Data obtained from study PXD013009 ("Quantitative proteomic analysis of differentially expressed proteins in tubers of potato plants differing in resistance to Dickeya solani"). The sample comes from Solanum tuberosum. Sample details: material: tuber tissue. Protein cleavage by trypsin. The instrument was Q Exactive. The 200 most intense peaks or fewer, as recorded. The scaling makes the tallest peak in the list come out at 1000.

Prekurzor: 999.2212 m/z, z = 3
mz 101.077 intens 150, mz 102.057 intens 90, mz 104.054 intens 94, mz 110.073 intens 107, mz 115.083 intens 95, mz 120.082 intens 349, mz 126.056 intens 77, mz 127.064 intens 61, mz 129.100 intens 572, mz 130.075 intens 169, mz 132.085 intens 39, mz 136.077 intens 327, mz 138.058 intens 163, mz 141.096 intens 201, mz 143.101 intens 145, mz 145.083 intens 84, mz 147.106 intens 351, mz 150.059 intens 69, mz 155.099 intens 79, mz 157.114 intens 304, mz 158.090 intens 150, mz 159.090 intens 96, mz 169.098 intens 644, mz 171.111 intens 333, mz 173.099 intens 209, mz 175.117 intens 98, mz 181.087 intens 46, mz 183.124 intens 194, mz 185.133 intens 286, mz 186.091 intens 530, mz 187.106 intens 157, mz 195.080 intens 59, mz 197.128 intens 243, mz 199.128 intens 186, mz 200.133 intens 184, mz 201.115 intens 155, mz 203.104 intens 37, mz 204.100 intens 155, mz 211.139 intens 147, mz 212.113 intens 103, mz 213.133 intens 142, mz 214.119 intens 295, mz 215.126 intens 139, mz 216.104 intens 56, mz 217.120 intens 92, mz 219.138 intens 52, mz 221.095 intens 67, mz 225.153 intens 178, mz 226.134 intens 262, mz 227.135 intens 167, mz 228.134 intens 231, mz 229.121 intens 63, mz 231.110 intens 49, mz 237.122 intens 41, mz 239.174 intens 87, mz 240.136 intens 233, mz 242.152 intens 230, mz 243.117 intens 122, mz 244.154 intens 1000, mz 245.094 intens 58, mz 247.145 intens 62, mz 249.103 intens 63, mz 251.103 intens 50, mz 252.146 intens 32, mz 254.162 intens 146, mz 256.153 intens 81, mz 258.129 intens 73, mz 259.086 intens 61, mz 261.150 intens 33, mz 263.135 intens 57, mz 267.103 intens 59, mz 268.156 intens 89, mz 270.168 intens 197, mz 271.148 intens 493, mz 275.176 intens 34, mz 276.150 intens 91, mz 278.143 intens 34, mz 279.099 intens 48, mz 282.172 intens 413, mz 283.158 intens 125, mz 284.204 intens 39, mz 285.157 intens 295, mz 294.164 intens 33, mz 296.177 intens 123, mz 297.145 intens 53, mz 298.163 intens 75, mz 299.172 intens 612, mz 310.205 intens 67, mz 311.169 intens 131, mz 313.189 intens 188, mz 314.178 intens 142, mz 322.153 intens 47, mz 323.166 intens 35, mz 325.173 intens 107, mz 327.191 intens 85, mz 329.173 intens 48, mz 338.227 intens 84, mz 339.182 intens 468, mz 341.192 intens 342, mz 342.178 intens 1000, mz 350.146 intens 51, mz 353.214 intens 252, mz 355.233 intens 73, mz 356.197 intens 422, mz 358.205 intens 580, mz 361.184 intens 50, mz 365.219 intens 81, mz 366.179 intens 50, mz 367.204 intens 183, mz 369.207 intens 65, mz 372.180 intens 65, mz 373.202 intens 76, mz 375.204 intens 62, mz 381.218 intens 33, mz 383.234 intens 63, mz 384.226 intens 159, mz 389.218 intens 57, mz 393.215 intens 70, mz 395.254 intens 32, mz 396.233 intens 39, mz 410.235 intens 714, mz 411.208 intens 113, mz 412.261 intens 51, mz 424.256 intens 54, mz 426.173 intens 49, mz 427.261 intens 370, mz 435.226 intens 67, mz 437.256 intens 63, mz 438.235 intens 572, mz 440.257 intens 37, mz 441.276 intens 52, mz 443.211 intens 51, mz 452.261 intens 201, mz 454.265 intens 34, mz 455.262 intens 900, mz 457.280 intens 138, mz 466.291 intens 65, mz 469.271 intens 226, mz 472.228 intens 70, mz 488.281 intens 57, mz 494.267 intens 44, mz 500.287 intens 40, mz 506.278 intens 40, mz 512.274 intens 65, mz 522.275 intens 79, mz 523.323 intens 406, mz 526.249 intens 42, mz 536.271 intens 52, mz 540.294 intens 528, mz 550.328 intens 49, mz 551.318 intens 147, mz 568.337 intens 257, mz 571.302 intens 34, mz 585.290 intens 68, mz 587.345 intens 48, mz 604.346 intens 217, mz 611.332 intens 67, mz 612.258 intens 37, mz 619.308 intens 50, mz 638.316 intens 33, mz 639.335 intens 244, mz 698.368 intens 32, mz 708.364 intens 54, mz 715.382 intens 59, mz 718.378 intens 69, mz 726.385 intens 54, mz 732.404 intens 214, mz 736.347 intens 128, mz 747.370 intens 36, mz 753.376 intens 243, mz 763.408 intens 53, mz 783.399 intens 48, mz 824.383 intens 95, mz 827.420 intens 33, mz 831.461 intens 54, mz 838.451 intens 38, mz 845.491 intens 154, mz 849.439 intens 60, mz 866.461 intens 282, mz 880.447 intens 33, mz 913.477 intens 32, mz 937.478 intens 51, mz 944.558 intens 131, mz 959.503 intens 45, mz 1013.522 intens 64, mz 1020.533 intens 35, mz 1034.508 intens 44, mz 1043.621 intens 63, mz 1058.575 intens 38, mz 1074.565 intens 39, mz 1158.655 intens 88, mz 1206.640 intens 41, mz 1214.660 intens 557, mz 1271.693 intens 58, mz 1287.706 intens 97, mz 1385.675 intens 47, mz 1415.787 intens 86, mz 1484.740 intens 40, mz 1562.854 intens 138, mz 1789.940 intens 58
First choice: IGVNAIPAIEEVNIFKEDVVIQFVNPK - 99%
Elemental formula: C139H223N33O40
Precursor error: -0.4 ppm
Backbone bonds with an ion: 15 of 26
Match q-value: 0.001
Residues the ladder does not order: I1-G2, V3-N4, P7-I14, N25-K27
Annotated peaks:
- 120.082: immonium F
- 171.111: b2
- 285.157: int(VNA)
- 294.164: y5-NH3++
- 299.172: int(NAI)
- 342.178: int(GVNA)
- 358.205: y3
- 367.204: b4-NH3
- 375.204: int(NIF)
- 384.226: b4
- 389.218: int(IQF)
- 437.256: b5-H2O
- 438.235: b5-NH3
- 440.257: y4-NH3
- 443.211: int(AIEE)
- 455.262: b5
- 457.280: y4
- 550.328: b6-H2O
- 551.318: b6-NH3
- 568.337: b6
- 604.346: y5
- 639.335: int(PAIEEV)
- 715.382: y6-NH3
- 732.404: y6
- 845.491: y7
- 944.558: y8
- 1043.621: y9
- 1158.655: y10
- 1214.660: y21++
- 1287.706: y11
- 1415.787: y12
- 1562.854: y13